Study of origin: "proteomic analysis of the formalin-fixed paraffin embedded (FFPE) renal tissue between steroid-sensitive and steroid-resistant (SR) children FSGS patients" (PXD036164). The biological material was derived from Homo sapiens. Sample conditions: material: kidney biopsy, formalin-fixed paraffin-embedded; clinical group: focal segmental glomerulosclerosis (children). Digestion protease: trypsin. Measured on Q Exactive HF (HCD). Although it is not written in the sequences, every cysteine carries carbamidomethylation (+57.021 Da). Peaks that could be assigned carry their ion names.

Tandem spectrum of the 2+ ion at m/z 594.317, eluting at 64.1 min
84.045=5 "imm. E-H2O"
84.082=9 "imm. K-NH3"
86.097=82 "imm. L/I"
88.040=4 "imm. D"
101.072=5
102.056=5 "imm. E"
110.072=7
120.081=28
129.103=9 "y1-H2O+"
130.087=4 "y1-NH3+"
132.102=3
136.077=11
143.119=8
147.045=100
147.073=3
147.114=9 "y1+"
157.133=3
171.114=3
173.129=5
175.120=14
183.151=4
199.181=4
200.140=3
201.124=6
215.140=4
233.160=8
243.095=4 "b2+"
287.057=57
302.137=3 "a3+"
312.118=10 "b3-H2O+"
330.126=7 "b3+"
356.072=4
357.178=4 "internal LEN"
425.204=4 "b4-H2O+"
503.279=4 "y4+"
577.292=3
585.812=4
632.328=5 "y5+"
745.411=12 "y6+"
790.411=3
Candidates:
1. (+27.99)-VDSLLENLEK 85%
Monoisotopic mass: 1186.6081 Da
Explained intensity: 38%
Bond coverage: 6 of 9
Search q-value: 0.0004
Order not fixed by the main ion series: V1-D2, N7-E9